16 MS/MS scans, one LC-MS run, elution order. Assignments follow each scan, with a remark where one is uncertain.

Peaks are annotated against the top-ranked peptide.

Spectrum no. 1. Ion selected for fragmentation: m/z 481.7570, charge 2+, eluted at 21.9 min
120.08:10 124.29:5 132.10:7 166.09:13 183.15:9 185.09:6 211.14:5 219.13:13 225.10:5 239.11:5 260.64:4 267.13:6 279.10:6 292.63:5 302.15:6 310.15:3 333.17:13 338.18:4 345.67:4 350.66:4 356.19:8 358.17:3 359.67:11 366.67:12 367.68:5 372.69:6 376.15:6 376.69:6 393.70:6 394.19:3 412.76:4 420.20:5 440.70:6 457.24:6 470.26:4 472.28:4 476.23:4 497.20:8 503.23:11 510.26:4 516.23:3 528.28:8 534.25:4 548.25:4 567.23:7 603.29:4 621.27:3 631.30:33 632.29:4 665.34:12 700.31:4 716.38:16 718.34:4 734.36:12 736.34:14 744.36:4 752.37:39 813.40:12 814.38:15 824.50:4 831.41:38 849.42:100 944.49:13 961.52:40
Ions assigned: y1 +L (132.10); y2 +S (219.13); y3 +H (356.19); y4 +T (457.24); y5 +A (528.28); y6 +H (665.34); y6^2 (333.17); y7 +S (752.37); y7^2 (376.69); y8 +P (849.42); b2 +LP (211.14); b7^2 (372.69); b8 +S (831.41); y3-18 (338.18); y5-18 (510.26); y7-18 (734.36); y7-18^2 (367.68); b8-18 (813.40); a2 (183.15); internal PS (185.09); internal SH (225.10); internal TH (239.11); internal HAT (310.15); internal PSHATH (631.30)
Peptide call: LPSHATHSL
Confidence in the match: 99%
Other candidates: none found
Protein match: Breast cancer type 2 susceptibility protein (BRCA2, P51587) | Protein's organism: Homo sapiens | Measured neutral mass: 961.499 Da | Residues whose order the peaks leave open: none

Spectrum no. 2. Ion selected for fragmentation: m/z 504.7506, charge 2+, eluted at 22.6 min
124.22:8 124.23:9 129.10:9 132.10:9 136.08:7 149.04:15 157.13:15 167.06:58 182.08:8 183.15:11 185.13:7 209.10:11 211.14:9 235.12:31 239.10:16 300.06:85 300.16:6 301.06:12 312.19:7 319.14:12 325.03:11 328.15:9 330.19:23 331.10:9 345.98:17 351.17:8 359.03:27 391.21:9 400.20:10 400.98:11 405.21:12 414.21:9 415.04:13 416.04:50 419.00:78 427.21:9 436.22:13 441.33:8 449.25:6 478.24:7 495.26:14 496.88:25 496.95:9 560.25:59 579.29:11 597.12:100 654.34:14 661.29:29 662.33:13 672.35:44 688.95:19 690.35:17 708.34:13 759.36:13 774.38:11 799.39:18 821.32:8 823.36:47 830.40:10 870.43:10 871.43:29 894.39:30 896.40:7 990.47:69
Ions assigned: y1 +Y (182.08); y2 +H (319.14); y5 +PGS (560.25); y6 +T (661.29); y7 +L (774.38); y8 +P (871.43); y8^2 (436.22); b2 +HP (235.12); b4 +LT (449.25); b7 +PGS (690.35); b8^2 +H (414.21); y8-18^2 (427.21); b3-18 (330.19); b7-18 (672.35); b8-18^2 (405.21); internal PLT (312.19); imm(Y) (136.08)
Peptide call: HPLTPGSHY
Confidence in the match: 99%
Other candidates: none found
Protein match: Calcium release-activated calcium channel protein 1 (ORAI1, Q96D31) | Protein's organism: Homo sapiens | Measured neutral mass: 1007.487 Da | Residues whose order the peaks leave open: P5-S7

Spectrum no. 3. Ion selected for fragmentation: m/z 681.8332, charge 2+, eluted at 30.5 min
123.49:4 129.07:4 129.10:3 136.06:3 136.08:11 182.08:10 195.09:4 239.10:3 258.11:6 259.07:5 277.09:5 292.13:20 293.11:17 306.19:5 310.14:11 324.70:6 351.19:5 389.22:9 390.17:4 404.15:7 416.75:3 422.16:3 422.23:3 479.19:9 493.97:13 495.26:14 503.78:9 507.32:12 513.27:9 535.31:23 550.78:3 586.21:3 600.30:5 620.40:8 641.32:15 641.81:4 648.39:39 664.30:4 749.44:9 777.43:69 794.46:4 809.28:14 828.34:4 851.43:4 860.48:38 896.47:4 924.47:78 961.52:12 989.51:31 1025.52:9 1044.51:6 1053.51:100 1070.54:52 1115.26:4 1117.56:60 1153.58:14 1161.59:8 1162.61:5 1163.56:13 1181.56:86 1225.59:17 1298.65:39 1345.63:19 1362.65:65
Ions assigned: y1 +Y (182.08); y2 +Q (310.14); y4 +M(+15.99)E (586.21); y6 +LE (828.34); y10 (1225.59); b2 +HG (195.09); b3 +R (351.19); b4 +A (422.23); b5 +I (535.31); b6 +L (648.39); b6^2 (324.70); b7 +E (777.43); b7^2 (389.22); b8 +M(+15.99) (924.47); b9 +E (1053.51); b10 +Q (1181.56); y2-18 (292.13); y2-17 (293.11); y3-17 (422.16); y10-64 (1161.59); b9-64 (989.51); b10-18 (1163.56); a5 (507.32); a6 (620.40); a7 (749.44); a8 (896.47); a9 (1025.52); a10 (1153.58); p (1362.65); internal EQ (258.11); internal EM(+15.99)-18 (259.07); internal EM(+15.99) (277.09); internal LEM(+15.99) (390.17); imm(Y) (136.08)
Peptide call: HGRAILEM(+15.99)EQY
Confidence in the match: 99%
Other candidates: none found
Protein match: Non-structural maintenance of chromosomes element 1 homolog (NSMCE1, Q8WV22) | Protein's organism: Homo sapiens | Measured neutral mass: 1361.652 Da | Residues whose order the peaks leave open: none

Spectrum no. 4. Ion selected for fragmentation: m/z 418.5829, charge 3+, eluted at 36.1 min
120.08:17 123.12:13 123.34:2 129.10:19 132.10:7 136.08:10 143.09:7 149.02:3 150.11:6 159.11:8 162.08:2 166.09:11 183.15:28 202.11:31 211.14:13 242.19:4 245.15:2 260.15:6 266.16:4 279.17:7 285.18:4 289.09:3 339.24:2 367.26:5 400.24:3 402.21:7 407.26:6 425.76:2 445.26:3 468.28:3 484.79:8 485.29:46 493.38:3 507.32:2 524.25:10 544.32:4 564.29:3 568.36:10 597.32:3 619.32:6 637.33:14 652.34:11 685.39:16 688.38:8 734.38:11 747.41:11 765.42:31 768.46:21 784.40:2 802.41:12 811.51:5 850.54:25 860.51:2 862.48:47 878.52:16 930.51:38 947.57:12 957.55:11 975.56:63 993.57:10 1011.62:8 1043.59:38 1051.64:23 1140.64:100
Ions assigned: y1 +F (166.09); y2 +I (279.17); y3 +K (407.26); y4 +H (544.32); y6 +EE (802.41); y7 +K (930.51); y8 +L (1043.59); y9 +P (1140.64); b2 +LP (211.14); b8 (975.56); y6-18 (784.40); b8-18 (957.55); a2 (183.15); a8 (947.57); internal PLK (339.24); internal PLKE (468.28); internal KEEH (524.25); internal PLKEEH (734.38)
Peptide call: LPLKEEHKIF
Confidence in the match: 80%
Other candidates: PLKEEHKIFL (20%)
Measured neutral mass: 1252.727 Da

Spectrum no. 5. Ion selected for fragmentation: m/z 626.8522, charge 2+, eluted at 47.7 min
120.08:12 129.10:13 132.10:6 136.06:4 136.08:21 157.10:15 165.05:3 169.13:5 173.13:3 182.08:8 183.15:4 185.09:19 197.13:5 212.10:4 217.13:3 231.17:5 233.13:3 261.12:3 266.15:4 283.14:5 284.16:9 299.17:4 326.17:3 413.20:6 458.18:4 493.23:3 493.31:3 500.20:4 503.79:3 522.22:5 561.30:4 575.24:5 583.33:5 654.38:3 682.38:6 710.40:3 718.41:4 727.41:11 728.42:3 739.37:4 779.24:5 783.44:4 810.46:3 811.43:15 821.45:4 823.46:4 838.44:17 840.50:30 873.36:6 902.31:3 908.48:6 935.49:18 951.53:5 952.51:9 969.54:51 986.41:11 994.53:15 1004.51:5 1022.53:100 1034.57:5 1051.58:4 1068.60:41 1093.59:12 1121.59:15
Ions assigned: y1 +L (132.10); y2 +V (231.17); y6 (727.41); y7 +L (840.50); y8 +E (969.54); y9 +V (1068.60); y10^2 +P (583.33); b2 +SP (185.09); b3 +V (284.16); b4 +E (413.20); b6 +LR (682.38); b7 +E (811.43); b8 +P (908.48); b9 +N (1022.53); b10 +V (1121.59); b10^2 (561.30); y7-17 (823.46); y8-18 (951.53); y8-17 (952.51); y9-17 (1051.58); b3-18 (266.15); b9-18 (1004.51); a2 (157.10); a9 (994.53); internal PV-28 (169.13); internal PV (197.13); internal PN (212.10); internal PVE (326.17)
Peptide call: SPVELREPNVL
Confidence in the match: 99%
Other candidates: none found
Protein match: HLA class II histocompatibility antigen, DR alpha chain (HLA-DRA, P01903) | Protein's organism: Homo sapiens | Measured neutral mass: 1251.690 Da | Residues whose order the peaks leave open: none

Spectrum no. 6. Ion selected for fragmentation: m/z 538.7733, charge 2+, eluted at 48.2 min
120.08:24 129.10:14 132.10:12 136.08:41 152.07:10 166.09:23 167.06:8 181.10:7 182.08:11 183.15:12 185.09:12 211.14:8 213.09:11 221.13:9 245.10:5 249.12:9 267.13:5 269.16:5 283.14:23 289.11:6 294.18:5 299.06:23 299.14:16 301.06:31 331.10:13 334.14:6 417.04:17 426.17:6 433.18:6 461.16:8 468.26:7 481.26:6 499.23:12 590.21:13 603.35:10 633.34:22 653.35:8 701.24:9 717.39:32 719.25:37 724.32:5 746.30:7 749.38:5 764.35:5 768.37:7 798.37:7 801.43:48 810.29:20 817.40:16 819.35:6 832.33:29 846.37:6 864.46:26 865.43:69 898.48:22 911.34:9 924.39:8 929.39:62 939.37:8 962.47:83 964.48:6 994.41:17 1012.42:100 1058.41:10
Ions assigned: y1 +L (132.10); y5 (603.35); y6 +N (717.39); y7 +F (864.46); y8^2 +P (481.26); b2 +DP (213.09); b7 (846.37); a2 (185.09)
Peptide call: DPFNSREVL
Confidence in the match: 90%
Other candidates: none found
Protein match: Protein POF1B (POF1B, Q8WVV4) | Protein's organism: Homo sapiens | Measured neutral mass: 1075.532 Da | Residues whose order the peaks leave open: S5-E7

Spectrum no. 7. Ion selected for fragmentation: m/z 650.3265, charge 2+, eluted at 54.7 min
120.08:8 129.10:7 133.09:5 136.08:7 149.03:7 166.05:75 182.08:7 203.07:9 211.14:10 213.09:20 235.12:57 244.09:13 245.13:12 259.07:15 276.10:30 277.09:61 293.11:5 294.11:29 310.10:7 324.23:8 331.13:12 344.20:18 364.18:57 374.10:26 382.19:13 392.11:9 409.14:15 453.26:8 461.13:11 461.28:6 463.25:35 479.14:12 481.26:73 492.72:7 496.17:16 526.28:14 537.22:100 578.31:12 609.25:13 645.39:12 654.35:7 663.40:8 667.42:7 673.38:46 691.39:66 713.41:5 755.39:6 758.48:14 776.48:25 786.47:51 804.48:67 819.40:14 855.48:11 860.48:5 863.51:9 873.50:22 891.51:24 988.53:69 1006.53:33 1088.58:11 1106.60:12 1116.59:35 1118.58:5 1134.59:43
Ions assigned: y1 +M(+15.99) (166.05); y2 +Q (294.11); y3 +D (409.14); y4 +S (496.17); y5 +L (609.25); y7 +PI (819.40); b2 +HP (235.12); b3 +F (382.19); b4 +V (481.26); b5 +P (578.31); b6 +I (691.39); b7 +L (804.48); b8 +S (891.51); b9 +D (1006.53); b10 +Q (1134.59); y2-18 (276.10); y2-17 (277.09); y3-17 (392.11); y4-17 (479.14); y7-64 (755.39); b3-18 (364.18); b4-18 (463.25); b6-18 (673.38); b7-18 (786.47); b8-18 (873.50); b9-18 (988.53); b10-18 (1116.59); a4 (453.26); a6 (663.40); a7 (776.48); a8 (863.51); a10 (1106.60); internal SD (203.07); internal PI (211.14); internal DQ (244.09); internal PF (245.13); internal PIL (324.23); internal SDQ (331.13); internal PFV (344.20); internal PILSD (526.28); internal PILSDQ (654.35); internal PFVPIL (667.42); imm(F) (120.08)
Peptide call: HPFVPILSDQM(+15.99)
Confidence in the match: 99%
Other candidates: none found
Protein match: DENN domain-containing protein 3 (DENND3, A2RUS2) | Protein's organism: Homo sapiens | Measured neutral mass: 1298.638 Da | Residues whose order the peaks leave open: H1-P2

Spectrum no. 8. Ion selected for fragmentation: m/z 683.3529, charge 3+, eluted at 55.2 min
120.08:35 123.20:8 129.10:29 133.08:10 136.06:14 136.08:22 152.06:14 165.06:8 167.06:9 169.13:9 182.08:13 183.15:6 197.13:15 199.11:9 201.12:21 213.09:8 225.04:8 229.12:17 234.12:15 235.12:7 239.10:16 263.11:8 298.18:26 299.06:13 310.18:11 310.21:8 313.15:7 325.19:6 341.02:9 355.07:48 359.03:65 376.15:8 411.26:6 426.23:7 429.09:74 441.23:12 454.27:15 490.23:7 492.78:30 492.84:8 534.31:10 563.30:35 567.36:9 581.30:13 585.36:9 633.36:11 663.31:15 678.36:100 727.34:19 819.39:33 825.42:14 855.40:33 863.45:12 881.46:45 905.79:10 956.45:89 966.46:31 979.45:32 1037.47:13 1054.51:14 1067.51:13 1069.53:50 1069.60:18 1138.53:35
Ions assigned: y5 (581.30); y6 +P (678.36); y7 +F (825.42); y9 +DN (1054.51); b3 +LPS (298.18); b5 +HV (534.31); b6 +V (633.36); b8 +TM(+15.99) (881.46); b8^2 (441.23); y2-18 (235.12); y5-18 (563.30); y9-17 (1037.47); b8-18 (863.45); a2 (183.15); internal PTN (313.15); internal PTNL (426.23); internal LDNF (490.23); imm(F) (120.08)
Peptide call: LPSHVVTM(+15.99)LDNFPTNLHP
Confidence in the match: 90%
Other candidates: none found
Protein match: Citrate synthase, mitochondrial (CS, O75390) | Protein's organism: Homo sapiens | Measured neutral mass: 2047.037 Da | Residues whose order the peaks leave open: L1-S3, H4-V5, T7-M8, D10-N11, T14-P18

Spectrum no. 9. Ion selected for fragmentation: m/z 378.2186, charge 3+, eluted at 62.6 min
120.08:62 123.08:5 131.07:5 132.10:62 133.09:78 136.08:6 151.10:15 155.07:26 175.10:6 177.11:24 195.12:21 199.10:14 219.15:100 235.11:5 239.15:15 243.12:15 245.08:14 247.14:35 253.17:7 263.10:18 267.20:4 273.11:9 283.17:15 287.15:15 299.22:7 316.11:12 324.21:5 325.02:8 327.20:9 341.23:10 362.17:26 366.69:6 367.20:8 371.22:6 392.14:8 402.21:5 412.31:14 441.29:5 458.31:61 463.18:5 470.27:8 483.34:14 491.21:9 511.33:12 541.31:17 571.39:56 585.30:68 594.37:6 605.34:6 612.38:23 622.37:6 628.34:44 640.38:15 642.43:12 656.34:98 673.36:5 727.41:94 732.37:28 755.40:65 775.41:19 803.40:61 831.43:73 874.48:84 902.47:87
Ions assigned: y1 +L (132.10); y4 +RAV (458.31); y5 +I (571.39); y6 +A (642.43); b2 +VF (247.14); b3 +D (362.17); b4 +E (491.21); b7 +AIR (831.43); b8 +A (902.47); a2 (219.15); a8 (874.48); internal DEA (316.11); internal AIR (341.23); internal FDE (392.14); internal FDEA (463.18); internal EAIR (470.27)
Peptide call: VFDEAIRAVL
Confidence in the match: 99%
Other candidates: none found
Measured neutral mass: 1131.634 Da | Residues whose order the peaks leave open: V1-F2

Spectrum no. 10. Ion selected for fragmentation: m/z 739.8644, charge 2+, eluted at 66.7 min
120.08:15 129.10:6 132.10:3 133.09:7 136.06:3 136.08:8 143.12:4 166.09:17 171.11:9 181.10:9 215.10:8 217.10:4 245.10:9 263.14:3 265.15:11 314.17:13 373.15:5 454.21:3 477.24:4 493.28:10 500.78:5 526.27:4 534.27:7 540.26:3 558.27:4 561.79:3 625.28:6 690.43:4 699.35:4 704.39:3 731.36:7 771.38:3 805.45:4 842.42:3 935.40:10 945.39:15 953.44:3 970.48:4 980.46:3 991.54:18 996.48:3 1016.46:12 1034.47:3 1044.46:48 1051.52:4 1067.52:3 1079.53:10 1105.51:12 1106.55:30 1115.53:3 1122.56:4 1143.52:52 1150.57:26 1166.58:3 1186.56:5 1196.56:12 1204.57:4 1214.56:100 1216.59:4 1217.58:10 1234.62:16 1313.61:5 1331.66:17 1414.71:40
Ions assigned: y1 +F (166.09); y2 +V (265.15); y6 (690.43); y7 +D (805.45); y8 +W (991.54); y9 +D (1106.55); y10 +Q (1234.62); y11 +P (1331.66); b2 +M(+15.99)P (245.10); b3 +Q (373.15); b7 (945.39); b8 +V (1044.46); b9 +V (1143.52); b10 +A (1214.56); y10-18 (1216.59); y10-17 (1217.58); b2-64 (181.10); b9-64 (1079.53); b10-64 (1150.57); b10-18 (1196.56); a2 (217.10); a8 (1016.46); a9 (1115.53); a10 (1186.56); internal VA-28 (143.12); internal VA (171.11); imm(F) (120.08)
Peptide call: M(+15.99)PQDWDRVVAVF
Confidence in the match: 99%
Other candidates: none found
Protein match: Parafibromin (CDC73, Q6P1J9) | Protein's organism: Homo sapiens | Measured neutral mass: 1477.714 Da | Residues whose order the peaks leave open: none

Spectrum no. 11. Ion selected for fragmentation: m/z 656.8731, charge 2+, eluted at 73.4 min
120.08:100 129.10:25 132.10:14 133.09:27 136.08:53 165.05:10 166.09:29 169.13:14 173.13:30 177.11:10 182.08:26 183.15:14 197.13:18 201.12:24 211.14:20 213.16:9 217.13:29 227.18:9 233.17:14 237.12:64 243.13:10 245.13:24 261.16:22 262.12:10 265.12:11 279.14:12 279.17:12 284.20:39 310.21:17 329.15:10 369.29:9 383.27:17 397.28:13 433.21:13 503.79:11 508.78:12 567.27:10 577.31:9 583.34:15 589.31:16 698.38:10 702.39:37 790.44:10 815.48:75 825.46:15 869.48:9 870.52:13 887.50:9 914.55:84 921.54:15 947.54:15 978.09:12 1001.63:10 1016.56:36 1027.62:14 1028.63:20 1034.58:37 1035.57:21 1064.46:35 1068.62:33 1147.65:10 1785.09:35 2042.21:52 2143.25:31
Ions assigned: y1 +F (166.09); y2 +I (279.17); y9 (921.54); y10 +F (1068.62); y11^2 +P (583.34); b2 +FP (245.13); b5 +FGK (577.31); b9 (947.54); b10 +S (1034.58); b11 +I (1147.65); y2-18 (261.16); b10-18 (1016.56); b10-18^2 (508.78); a2 (217.13)
Peptide call: FPFGKIGTVSIF
Confidence in the match: 99%
Other candidates: none found
Protein match: Protein RRP5 homolog (PDCD11, Q14690) | Protein's organism: Homo sapiens | Measured neutral mass: 1311.732 Da | Residues whose order the peaks leave open: G4-K5, I6-V9
Probably mixed in: LGLLVILRPGPY, 2+, precursor 655.92. Ions: y1 (182.08); y2 (279.14); b3 (284.20); b4 (397.28); y4 (433.21); y5 (589.31); y6 (702.39); y7 (815.48); y8 (914.55)

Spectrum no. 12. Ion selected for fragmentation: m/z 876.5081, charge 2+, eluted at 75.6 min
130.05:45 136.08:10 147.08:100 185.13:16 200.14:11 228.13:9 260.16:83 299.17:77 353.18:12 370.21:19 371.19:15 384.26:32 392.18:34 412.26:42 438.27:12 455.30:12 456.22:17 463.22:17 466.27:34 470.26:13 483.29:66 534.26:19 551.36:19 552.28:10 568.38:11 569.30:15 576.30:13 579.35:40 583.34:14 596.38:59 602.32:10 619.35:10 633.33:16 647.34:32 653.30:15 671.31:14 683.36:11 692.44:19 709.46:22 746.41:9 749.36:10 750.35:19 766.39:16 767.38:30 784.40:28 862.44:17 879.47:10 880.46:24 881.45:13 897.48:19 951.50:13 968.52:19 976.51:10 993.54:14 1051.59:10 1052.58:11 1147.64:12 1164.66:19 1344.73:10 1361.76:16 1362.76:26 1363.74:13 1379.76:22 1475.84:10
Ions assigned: y1 +Q (147.08); y2 +I (260.16); b2 +LA (185.13); b3 +N (299.17); b4 +I (412.26); b5 +A (483.29); b6 +I (596.38); b7 +L (709.46); b10 +NNN (1051.59); b13 +LNT (1379.76); y1-17 (130.05); b5-17 (466.27); b6-17 (579.35); b7-17 (692.44); b11-17 (1147.64); b13-18 (1361.76); a4 (384.26); a5 (455.30); a6 (568.38); internal NI-28 (200.14); internal NI (228.13); internal ANIA (370.21); internal LNNN (456.22); b13-18 13C (1362.76)
Peptide call: LANIAILNNNLNTLIQ
Confidence in the match: 99%
Other candidates: none found
Protein match: HLA class II histocompatibility antigen, DP alpha 1 chain (HLA-DPA1, P20036) | Protein's organism: Homo sapiens | Measured neutral mass: 1751.002 Da | Residues whose order the peaks leave open: L1-A2, L11-T13

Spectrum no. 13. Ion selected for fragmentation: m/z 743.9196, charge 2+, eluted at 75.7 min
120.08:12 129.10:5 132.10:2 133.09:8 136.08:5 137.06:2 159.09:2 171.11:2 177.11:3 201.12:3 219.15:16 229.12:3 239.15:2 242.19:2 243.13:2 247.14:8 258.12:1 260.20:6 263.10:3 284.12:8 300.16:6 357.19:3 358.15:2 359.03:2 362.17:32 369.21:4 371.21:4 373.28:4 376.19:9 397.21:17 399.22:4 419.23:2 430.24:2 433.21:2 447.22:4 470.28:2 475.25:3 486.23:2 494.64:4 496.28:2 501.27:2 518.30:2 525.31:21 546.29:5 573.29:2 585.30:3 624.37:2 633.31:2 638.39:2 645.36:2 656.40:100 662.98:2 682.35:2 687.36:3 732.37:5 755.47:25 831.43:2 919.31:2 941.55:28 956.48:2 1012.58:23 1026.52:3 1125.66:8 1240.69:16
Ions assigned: y1 +L (132.10); y2 +K (260.20); y3 +L (373.28); y6 +PGE (656.40); y7 +V (755.47); y8 +W (941.55); y9 +A (1012.58); y10 +L (1125.66); y11 +D (1240.69); b2 +VF (247.14); b3 +D (362.17); b4 +L (475.25); b5 +A (546.29); b6 +W (732.37); b7 +V (831.43); y2-18 (242.19); y6-18 (638.39); a2 (219.15); a5 (518.30); internal DL-28 (201.12); internal DL (229.12); internal AW (258.12); internal FD (263.10); internal PGE (284.12); internal DLA (300.16); internal AWV (357.19); internal FDL (376.19); internal PGEL (397.21); internal FDLA (447.22); internal LAWV (470.28); internal DLAW (486.23); internal PGELK (525.31); imm(W) (159.09)
Peptide call: VFDLAWVPGELKL
Confidence in the match: 99%
Other candidates: none found
Protein match: Denticleless protein homolog (DTL, Q9NZJ0) | Protein's organism: Homo sapiens | Measured neutral mass: 1485.825 Da | Residues whose order the peaks leave open: V1-F2, P8-E10

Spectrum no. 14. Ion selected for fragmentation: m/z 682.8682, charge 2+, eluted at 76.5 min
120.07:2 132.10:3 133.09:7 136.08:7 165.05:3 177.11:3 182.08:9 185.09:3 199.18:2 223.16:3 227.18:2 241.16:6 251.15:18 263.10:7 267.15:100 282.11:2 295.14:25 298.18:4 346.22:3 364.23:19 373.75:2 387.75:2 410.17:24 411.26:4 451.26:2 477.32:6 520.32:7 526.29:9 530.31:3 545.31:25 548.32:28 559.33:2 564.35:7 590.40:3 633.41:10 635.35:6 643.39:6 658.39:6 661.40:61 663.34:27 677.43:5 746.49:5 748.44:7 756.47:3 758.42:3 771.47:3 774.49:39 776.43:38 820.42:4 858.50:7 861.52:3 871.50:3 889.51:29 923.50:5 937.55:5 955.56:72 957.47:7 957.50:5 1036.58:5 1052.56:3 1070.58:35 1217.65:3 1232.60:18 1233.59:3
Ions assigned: y1 +Y (182.08); y4 +HLL (545.31); y5 +L (658.39); y6 +L (771.47); y7 +S (858.50); y8 +P (955.56); y10 +FD (1217.65); b2 +FF (295.14); b3 +D (410.17); b7 (820.42); b8 +H (957.47); b9 +L (1070.58); y8-18 (937.55); b9-18 (1052.56); a2 (267.15); internal PS (185.09); internal LL-28 (199.18); internal LH-28 (223.16); internal LL (227.18); internal LH (251.15); internal FD (263.10); internal PSL (298.18); internal LLH (364.23); internal PSLL (411.26); internal SLLH (451.26); internal LLHL (477.32); internal PSLLH (548.32); internal PSLLHL (661.40); imm(Y) (136.08)
Peptide call: FFDPSLLHLLY
Confidence in the match: 99%
Other candidates: none found
Protein match: GPI-anchor transamidase component PIGS (PIGS, Q96S52) | Protein's organism: Homo sapiens | Measured neutral mass: 1363.722 Da | Residues whose order the peaks leave open: none

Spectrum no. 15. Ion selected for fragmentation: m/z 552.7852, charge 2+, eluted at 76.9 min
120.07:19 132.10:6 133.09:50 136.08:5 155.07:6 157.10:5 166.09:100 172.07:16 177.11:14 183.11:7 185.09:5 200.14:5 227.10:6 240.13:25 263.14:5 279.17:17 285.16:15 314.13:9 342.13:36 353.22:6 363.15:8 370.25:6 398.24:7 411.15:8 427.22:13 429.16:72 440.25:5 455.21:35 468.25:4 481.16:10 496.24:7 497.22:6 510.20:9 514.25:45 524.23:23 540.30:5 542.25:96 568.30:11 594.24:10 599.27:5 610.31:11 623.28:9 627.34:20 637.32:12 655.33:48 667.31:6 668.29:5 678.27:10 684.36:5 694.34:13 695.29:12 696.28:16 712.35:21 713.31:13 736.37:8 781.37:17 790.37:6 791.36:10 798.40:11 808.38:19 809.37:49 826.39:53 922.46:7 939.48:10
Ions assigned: y1 +F (166.09); y2 +I (279.17); b2 +SP (185.09); b3 +E (314.13); b4 +D (429.16); b5 +I (542.25); b6 +I (655.33); b7 +G (712.35); b8 +N (826.39); b9 +I (939.48); b4-18 (411.15); b5-18 (524.23); b6-18 (637.32); b7-18 (694.34); b8-18 (808.38); b8-17 (809.37); a2 (157.10); a5 (514.25); a6 (627.34); a7 (684.36); a8 (798.40); internal GN (172.07); internal PE (227.10); internal IGN (285.16); internal PED (342.13); internal IIGN (398.24); internal PEDI (455.21); internal PEDII (568.30)
Peptide call: SPEDIIGNIF
Confidence in the match: 99%
Other candidates: none found
Protein match: Replication factor C subunit 2 (RFC2, P35250) | Protein's organism: Homo sapiens | Measured neutral mass: 1103.556 Da | Residues whose order the peaks leave open: S1-P2

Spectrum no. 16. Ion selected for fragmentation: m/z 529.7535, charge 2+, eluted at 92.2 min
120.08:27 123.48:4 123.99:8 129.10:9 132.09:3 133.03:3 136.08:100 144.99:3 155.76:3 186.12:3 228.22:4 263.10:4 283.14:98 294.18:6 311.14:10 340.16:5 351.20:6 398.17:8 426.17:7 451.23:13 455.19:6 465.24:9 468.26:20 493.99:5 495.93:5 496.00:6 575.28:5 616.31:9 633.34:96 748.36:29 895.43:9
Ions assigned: y2 +KF (294.18); y3 +G (351.20); y4 +N (465.24); y6 +PA (633.34); y7 +D (748.36); y8 +F (895.43); b2 +YF (311.14); b3 +D (426.17); y6-17 (616.31); a2 (283.14); internal GK (186.12); internal FD (263.10); internal PANG (340.16); internal DPAN (398.17); internal PANGK (468.26); imm(F) (120.08); imm(Y) (136.08)
Peptide call: YFDPANGKF
Confidence in the match: 99%
Other candidates: none found
Protein match: Elongation factor 2 (EEF2, P13639) | Protein's organism: Homo sapiens | Measured neutral mass: 1057.492 Da | Residues whose order the peaks leave open: P4-A5, K8-F9

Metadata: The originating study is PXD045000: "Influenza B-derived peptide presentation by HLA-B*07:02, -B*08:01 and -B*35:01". The biological material was derived from Homo sapiens. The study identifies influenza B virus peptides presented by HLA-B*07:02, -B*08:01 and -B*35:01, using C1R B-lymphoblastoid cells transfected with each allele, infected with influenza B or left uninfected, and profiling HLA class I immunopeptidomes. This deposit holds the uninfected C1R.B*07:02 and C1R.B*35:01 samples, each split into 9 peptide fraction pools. Conditions of this sample: strain: C1R.B*35:01; material: B-lymphoblastoid cells; genotype: transfected with HLA-B*35:01; treatment: uninfected; extract: HLA class I peptides immunopurified with W6/32 antibody; fraction: pool 9. The workflow contained no protease digestion step. These spectra were measured on Q Exactive.